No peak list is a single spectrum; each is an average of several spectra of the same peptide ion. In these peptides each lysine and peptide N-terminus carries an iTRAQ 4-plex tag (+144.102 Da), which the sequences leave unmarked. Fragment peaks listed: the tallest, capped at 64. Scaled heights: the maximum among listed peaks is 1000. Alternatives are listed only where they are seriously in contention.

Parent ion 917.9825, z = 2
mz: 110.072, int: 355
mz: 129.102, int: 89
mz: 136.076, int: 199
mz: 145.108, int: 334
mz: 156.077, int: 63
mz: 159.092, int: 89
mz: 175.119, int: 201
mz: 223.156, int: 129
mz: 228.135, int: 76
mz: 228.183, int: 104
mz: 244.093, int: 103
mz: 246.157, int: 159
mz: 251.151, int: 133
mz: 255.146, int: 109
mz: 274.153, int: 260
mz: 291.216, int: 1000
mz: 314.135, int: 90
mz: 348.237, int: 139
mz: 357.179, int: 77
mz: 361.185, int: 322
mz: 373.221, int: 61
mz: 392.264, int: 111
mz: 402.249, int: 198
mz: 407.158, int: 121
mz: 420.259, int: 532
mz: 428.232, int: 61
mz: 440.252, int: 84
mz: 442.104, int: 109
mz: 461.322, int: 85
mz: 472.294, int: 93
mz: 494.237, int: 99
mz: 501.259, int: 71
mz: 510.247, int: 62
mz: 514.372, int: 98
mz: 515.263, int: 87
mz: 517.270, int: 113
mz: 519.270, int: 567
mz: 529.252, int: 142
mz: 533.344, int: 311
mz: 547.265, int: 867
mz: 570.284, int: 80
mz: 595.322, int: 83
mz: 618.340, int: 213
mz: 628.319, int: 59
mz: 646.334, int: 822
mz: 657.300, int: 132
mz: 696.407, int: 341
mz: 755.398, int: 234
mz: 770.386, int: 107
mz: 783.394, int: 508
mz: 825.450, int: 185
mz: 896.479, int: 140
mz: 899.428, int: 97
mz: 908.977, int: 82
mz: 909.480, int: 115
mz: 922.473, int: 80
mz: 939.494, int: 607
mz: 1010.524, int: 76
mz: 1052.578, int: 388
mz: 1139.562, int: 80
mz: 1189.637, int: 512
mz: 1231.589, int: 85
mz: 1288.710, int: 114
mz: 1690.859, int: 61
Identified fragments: 110.072 [Imm-H] | 136.076 [Imm-Y] | 145.108 [cleaved tag] | 159.092 [Imm-W] | 223.156 [int(HI-CO)] | 228.135 [int(IN)] | 244.093 [int(NE)] | 246.157 [a1] | 251.151 [int(HI)] | 274.153 [b1] | 291.216 [y1] | 357.179 [int(INE)] | 361.185 [b2] | 402.249 [y2-H2O] | 407.158 [int(NEY)] | 420.259 [y2] | 494.237 [int(HINE)] | 510.247 [int(SWVH)] | 519.270 [a3] | 529.252 [b3-H2O] | 533.344 [y3] | 547.265 [b3] | 570.284 [b8^2+] | 595.322 [y8^2+] | 618.340 [a4] | 628.319 [b4-H2O] | 646.334 [b4] | 696.407 [y4] | 755.398 [a5] | 783.394 [b5] | 825.450 [y5] | 896.479 [b6] | 908.977 [precursor-H2O^2+] | 909.480 [precursor-NH3^2+] | 922.473 [y6-NH3] | 939.494 [y6] | 1010.524 [b7] | 1052.578 [y7] | 1139.562 [b8] | 1189.637 [y8] | 1288.710 [y9]
ID: ESWVHINEYIEK (confidence 0.99)
Mods: only the fixed ones
Molecular formula: C79[13C]6H127N19[15N]2O24
Monoisotopic mass: 1833.9505 Da
Bonds covered: 11 of 11
Order taken from the database: none

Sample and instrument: The specimen is from Plasmodium falciparum. Fragmentation method: HCD.